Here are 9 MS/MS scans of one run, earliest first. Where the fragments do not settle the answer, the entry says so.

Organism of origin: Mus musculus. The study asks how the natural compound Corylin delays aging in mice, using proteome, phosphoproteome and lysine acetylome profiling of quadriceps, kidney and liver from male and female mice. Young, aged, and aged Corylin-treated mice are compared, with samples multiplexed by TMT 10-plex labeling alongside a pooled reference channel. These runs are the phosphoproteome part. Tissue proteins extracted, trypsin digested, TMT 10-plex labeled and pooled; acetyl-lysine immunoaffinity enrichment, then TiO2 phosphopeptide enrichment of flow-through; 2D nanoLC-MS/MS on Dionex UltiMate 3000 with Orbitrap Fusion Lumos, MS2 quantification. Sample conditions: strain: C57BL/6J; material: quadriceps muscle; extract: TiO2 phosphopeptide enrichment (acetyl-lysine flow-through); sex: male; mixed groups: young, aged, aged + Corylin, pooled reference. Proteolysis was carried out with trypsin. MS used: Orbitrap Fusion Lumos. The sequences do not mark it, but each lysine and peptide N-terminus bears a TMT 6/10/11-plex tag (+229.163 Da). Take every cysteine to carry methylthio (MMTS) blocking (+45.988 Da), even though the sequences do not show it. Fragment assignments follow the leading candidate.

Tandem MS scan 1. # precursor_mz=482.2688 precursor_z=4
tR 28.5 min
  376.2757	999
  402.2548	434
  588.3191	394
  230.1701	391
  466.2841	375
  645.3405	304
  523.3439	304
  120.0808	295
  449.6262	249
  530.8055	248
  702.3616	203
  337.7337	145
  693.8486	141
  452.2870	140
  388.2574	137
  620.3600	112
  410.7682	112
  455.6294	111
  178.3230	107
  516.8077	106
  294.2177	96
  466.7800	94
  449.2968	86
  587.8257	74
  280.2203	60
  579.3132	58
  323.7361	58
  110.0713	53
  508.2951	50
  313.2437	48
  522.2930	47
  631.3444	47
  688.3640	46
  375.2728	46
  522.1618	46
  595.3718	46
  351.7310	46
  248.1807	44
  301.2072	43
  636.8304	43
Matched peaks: [(376.2757, "y1+"), (523.3439, "y2+"), (294.2177, "b1++"), (337.7337, "b2++"), (402.2548, "b3++"), (466.2841, "b4++"), (530.8055, "b5++"), (588.3191, "b6++"), (645.3405, "b7++"), (702.3616, "b8++"), (620.3600, "y3-NH3+"), (522.2930, "b5-NH3++"), (579.3132, "b6-H2O++"), (636.8304, "b7-NH3++"), (693.8486, "b8-NH3++"), (120.0808, "Imm-F"), (230.1701, "cleaved tag")]
Top hit: KSEQEN(deam)NNFK
ID confidence: about even
Lower-ranked matches: KSEQENN(deam)NFK - about even

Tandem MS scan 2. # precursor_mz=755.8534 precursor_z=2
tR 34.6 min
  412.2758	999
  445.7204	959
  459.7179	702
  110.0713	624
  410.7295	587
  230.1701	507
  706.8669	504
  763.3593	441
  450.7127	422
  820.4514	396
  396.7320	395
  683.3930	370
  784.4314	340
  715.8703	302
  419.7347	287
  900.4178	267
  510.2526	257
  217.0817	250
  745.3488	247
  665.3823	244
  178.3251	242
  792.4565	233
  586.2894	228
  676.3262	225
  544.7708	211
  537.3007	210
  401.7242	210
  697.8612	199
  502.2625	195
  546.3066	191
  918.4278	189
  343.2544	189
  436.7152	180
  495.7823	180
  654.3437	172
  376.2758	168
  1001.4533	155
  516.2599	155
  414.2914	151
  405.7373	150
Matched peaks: [(1001.4533, "y10+"), (343.2544, "b1+"), (510.2526, "b2+"), (918.4278, "b6+"), (459.7179, "b6++"), (516.2599, "b7++"), (544.7708, "b8++"), (217.0817, "y2-H2O+"), (412.2758, "b2-H3PO4+"), (676.3262, "b4-H2O+"), (683.3930, "b5-H3PO4+"), (763.3593, "b5-H2O+"), (820.4514, "b6-H3PO4+"), (900.4178, "b6-H2O+"), (410.7295, "b6-H3PO4++"), (450.7127, "b6-H2O++"), (495.7823, "b8-H3PO4++"), (546.3066, "b9-H3PO4++"), (586.2894, "b9-H2O++"), (654.3437, "b11-H3PO4++"), (706.8669, "prec-H3PO4++"), (110.0713, "Imm-H"), (230.1701, "cleaved tag")]
Top hit: LS(ph)PSSHIGTSES
ID confidence: almost certain
PTMs: phosphorylation on S2 | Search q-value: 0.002 | Cleavage: one end was not made by the enzyme | Order taken from the database: P3-H6, T9-S12

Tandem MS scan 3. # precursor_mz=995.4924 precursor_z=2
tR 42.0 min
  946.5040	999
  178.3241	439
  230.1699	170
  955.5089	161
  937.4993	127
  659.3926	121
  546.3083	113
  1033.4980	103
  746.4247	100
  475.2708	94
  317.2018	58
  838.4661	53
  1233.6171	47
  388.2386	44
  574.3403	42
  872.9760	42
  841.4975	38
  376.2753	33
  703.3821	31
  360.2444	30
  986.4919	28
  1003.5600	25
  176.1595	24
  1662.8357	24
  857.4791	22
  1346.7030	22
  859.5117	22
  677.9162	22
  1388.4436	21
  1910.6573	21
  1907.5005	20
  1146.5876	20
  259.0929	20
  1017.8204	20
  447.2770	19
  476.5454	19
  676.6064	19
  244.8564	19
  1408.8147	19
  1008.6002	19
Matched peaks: [(317.2018, "b1+"), (388.2386, "b2+"), (475.2708, "b3+"), (546.3083, "b4+"), (659.3926, "b5+"), (746.4247, "b6+"), (859.5117, "b7+"), (1003.5600, "b9+"), (838.4661, "b13++"), (574.3403, "y3-H3PO4+"), (703.3821, "y4-H3PO4+"), (1033.4980, "y8-H3PO4+"), (1146.5876, "y9-H3PO4+"), (1233.6171, "y10-H3PO4+"), (1346.7030, "y11-H3PO4+"), (841.4975, "b7-H2O+"), (872.9760, "b14-H3PO4++"), (360.2444, "a2+"), (447.2770, "a3+"), (946.5040, "prec-H3PO4++"), (986.4919, "prec-H2O++"), (259.0929, "internal-EE"), (230.1699, "cleaved tag")]
Top hit: SASALSISGGEEKS(ph)E
ID confidence: almost certain
PTMs: phosphorylation on S14 | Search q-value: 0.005 | Cleavage: one end was not made by the enzyme | Order taken from the database: S8-G9, G10-K13, S14-E15

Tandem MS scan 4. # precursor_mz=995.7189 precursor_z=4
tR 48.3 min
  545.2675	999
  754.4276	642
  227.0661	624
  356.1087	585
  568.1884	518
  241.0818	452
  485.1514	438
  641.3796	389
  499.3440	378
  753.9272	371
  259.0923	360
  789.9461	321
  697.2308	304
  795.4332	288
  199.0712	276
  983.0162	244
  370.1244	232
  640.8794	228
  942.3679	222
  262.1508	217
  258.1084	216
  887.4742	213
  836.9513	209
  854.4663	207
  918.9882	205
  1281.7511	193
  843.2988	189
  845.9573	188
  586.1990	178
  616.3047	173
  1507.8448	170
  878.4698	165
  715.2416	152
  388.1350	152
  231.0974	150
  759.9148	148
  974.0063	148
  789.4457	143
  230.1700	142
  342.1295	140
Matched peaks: [(262.1508, "y2+"), (545.2675, "y5+"), (616.3047, "y6+"), (499.3440, "b3+"), (759.9148, "b13++"), (795.4332, "b14++"), (845.9573, "b15++"), (836.9513, "b15-H2O++"), (887.4742, "b16-H3PO4++"), (230.1700, "cleaved tag")]
Top hit: LGVPHNQLGSQTGATT(ph)PSAESLGSEASGTSGSSAPGESR via the M+1 peak
ID confidence: less likely
Lower-ranked matches: LGVPHNQLGSQTGATTPSAESLGSEASGTS(ph)GSSAPGESR via the M+1 peak - less likely; LGVPHNQLGSQTGATTPSAESLGSEASGTSGSS(ph)APGESR via the M+1 peak - less likely; LGVPHNQLGSQTGATTPSAESLGSEASGTSGS(ph)SAPGESR via the M+1 peak - less likely

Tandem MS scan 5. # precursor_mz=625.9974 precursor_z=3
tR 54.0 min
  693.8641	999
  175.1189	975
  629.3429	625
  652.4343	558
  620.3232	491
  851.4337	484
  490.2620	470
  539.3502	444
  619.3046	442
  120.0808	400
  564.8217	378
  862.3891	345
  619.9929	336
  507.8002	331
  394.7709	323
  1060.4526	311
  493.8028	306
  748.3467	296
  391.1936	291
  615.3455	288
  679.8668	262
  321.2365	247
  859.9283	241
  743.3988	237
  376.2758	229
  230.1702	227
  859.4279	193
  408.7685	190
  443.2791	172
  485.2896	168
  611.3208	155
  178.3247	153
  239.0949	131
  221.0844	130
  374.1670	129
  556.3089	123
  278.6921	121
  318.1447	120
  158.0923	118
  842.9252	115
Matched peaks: [(175.1189, "y1+"), (391.1936, "y3+"), (490.2620, "y4+"), (619.3046, "y5+"), (748.3467, "y6+"), (862.3891, "y7+"), (1060.4526, "y9+"), (278.6921, "b3++"), (408.7685, "b5++"), (443.2791, "b6++"), (507.8002, "b7++"), (564.8217, "b8++"), (629.3429, "b9++"), (693.8641, "b10++"), (743.3988, "b11++"), (851.4337, "b13++"), (158.0923, "y1-NH3+"), (374.1670, "y3-NH3+"), (539.3502, "b3-NH3+"), (652.4343, "b4-NH3+"), (556.3089, "b8-NH3++"), (842.9252, "b13-NH3++"), (619.9929, "prec-H2O+++"), (620.3232, "prec-NH3+++"), (120.0808, "Imm-F"), (230.1702, "cleaved tag")]
Top hit: RIGIFS(-h2o)ENEEVTDR
ID confidence: highly likely
PTMs: dehydration on S6 | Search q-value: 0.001 | Order taken from the database: R1-G3, I4-F5, T12-D13

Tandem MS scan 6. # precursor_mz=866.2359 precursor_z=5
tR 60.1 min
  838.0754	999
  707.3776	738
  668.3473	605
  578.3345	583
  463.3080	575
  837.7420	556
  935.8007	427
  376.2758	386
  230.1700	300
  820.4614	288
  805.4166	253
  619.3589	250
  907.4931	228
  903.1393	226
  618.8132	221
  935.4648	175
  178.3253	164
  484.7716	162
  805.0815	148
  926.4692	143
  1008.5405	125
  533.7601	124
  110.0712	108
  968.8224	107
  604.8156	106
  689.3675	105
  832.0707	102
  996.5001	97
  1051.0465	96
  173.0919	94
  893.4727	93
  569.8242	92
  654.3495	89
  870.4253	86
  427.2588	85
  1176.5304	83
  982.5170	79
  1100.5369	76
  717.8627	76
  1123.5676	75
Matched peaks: [(376.2758, "y1+"), (463.3080, "y2+"), (578.3345, "y3+"), (707.3776, "y4+"), (820.4614, "y5+"), (907.4931, "y6+"), (1008.5405, "y7+"), (1123.5676, "y8+"), (533.7601, "b7++"), (618.8132, "b9++"), (668.3473, "b10++"), (837.7420, "b22+++"), (935.4648, "b25+++"), (689.3675, "y4-H2O+"), (427.2588, "b6-H3PO4++"), (484.7716, "b7-H3PO4++"), (569.8242, "b9-H3PO4++"), (619.3589, "b10-H3PO4++"), (982.5170, "b17-H3PO4++"), (1051.0465, "b18-H3PO4++"), (173.0919, "internal-TA"), (110.0712, "Imm-H"), (230.1700, "cleaved tag"), (838.0754, "b22+++ iso1"), (935.8007, "b25+++ iso1")]
Top hit: TPSRLS(ph)DGLVPSQGN(deam)IEHPTGGPPVVTAEDTSLEDSK
ID confidence: about even
Lower-ranked matches: TPSRLS(ph)DGLVPSQ(deam)GNIEHPTGGPPVVTAEDTSLEDSK - less likely; T(ph)PSRLSDGLVPSQGNIEHPTGGPPVVTAEDTSLEDSK via the M+1 peak - less likely

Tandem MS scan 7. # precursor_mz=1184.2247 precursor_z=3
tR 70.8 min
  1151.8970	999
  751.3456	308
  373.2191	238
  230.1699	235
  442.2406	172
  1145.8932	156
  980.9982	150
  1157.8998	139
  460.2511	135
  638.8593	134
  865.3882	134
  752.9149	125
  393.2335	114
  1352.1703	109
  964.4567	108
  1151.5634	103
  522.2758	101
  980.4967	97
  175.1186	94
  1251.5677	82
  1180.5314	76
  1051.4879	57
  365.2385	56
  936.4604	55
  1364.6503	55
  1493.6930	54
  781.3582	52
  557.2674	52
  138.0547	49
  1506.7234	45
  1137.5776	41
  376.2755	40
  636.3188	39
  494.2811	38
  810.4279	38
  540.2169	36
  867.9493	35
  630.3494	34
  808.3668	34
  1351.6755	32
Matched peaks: [(175.1186, "y1+"), (373.2191, "y3+"), (540.2169, "y4+"), (393.2335, "b1+"), (522.2758, "b2+"), (636.3188, "b3+"), (751.3456, "b4+"), (808.3668, "b5+"), (865.3882, "b6+"), (964.4567, "b7+"), (1051.4879, "b8+"), (1180.5314, "b9+"), (1251.5677, "b10+"), (1364.6503, "b11+"), (442.2406, "y4-H3PO4+"), (557.2674, "y5-H3PO4+"), (781.3582, "y7-H3PO4+"), (638.8593, "y11-H3PO4++"), (752.9149, "y13-H3PO4++"), (810.4279, "y14-H3PO4++"), (980.4967, "y17-H3PO4++"), (365.2385, "a1+"), (494.2811, "a2+"), (936.4604, "a7+"), (230.1699, "cleaved tag"), (980.9982, "y17-H3PO4++ iso1")]
Top hit: YENDGGVSEAIQPENDIDRILLSHDS(ph)PTR via the M+1 peak
ID confidence: almost certain
PTMs: phosphorylation on S26 | Order taken from the database: Q12-D25, P27-T28

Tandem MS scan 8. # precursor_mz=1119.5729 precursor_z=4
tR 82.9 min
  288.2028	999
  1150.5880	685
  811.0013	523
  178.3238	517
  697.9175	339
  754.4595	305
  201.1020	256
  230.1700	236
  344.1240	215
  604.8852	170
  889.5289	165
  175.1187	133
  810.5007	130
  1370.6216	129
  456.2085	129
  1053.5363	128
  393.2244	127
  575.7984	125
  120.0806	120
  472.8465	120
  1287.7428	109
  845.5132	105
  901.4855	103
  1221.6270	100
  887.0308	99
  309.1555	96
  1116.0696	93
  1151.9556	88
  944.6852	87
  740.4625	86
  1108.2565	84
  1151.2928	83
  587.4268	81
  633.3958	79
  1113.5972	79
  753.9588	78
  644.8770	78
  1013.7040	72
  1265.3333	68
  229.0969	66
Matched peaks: [(175.1187, "y1+"), (393.2244, "y3+"), (1053.5363, "y9+"), (1150.5880, "y10+"), (575.7984, "y10++"), (1221.6270, "y11+"), (1370.6216, "y12+"), (587.4268, "b1+"), (944.6852, "b2+"), (472.8465, "b2++"), (456.2085, "internal-PAGTE"), (120.0806, "Imm-F"), (230.1700, "cleaved tag")]
Top hit: KKCLGELICTLNAAN(deam)VPAGTEVVCAPPTAYIDFAR
ID confidence: less likely
Lower-ranked matches: KKCLGELICTLN(deam)AANVPAGTEVVCAPPTAYIDFAR - less likely; KKCLGELICTLNAANVPAGTEVVCAPPTAYIDFAR via the M+1 peak - less likely

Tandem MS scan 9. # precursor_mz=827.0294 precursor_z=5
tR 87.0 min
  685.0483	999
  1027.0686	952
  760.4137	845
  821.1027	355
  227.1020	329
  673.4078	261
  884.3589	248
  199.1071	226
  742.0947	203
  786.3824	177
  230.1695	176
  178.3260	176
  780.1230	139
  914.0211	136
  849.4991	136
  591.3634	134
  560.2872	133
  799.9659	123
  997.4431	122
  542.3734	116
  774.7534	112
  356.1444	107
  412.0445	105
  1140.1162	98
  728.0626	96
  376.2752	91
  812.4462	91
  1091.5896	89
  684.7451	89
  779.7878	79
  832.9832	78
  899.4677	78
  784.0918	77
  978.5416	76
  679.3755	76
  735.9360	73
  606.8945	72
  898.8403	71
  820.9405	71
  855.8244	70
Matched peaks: [(376.2752, "y1+"), (673.4078, "y4+"), (774.7534, "y17+++"), (812.4462, "y18+++"), (884.3589, "b6+"), (997.4431, "b7+"), (1091.5896, "y7-H2O+"), (591.3634, "y9-H3PO4++"), (560.2872, "b4-H3PO4+"), (786.3824, "b6-H3PO4+"), (899.4677, "b7-H3PO4+"), (230.1695, "cleaved tag")]
Top hit: SSSS(ph)PELQTLQDILGDLGDKIDIGRLS(ph)PEAK via the M+1 peak
ID confidence: about even
Lower-ranked matches: SSS(ph)SPELQTLQDILGDLGDKIDIGRLS(ph)PEAK via the M+1 peak - less likely; SS(ph)SSPELQTLQDILGDLGDKIDIGRLS(ph)PEAK via the M+1 peak - less likely; S(ph)SSSPELQTLQDILGDLGDKIDIGRLS(ph)PEAK via the M+1 peak - less likely